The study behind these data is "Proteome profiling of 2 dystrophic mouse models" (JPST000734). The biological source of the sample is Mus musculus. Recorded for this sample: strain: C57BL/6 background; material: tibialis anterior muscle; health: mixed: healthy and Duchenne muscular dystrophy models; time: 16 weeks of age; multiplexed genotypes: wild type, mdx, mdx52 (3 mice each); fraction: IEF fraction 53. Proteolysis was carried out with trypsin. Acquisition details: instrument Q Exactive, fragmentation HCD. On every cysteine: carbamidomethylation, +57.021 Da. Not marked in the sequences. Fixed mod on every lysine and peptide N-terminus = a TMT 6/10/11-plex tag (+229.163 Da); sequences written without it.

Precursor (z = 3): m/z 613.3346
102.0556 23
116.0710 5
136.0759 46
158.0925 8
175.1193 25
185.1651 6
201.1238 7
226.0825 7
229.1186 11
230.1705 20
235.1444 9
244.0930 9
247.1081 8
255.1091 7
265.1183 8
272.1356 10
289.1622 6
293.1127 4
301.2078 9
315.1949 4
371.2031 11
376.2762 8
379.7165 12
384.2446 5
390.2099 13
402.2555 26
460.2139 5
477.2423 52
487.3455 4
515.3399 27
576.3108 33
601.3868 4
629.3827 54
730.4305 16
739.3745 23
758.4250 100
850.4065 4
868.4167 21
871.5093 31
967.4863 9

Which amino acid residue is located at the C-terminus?
It is arginine (R).

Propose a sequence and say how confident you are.
ATLNELVEYVSTNR
Conf.: 0.99

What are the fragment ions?
ion	m/z
y1	175.1193
y2	289.1622
y3	390.2099
y4	477.2423
y5	576.3108
y6	739.3745
y7	868.4167
y8	967.4863
b1	301.2078
b2	402.2555
b3	515.3399
b4	629.3827
b5	758.4250
b6	871.5093
y1-NH3	158.0925
y2-NH3	272.1356
y4-NH3	460.2139
y7-H2O	850.4065
b2-H2O	384.2446
a3	487.3455
a4	601.3868
a5	730.4305
int(VE-CO)	201.1238
int(NE-H2O)	226.0825
int(VE)	229.1186
int(NE)	244.0930
int(EY-CO)	265.1183
int(EY)	293.1127
imm E	102.0556
imm Y	136.0759
cleaved tag	230.1705

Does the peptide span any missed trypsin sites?
No, none.

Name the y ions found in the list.
y1, y2, y3, y4, y5, y6, y7 and y8.

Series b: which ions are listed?
b1, b2, b3, b4, b5 and b6.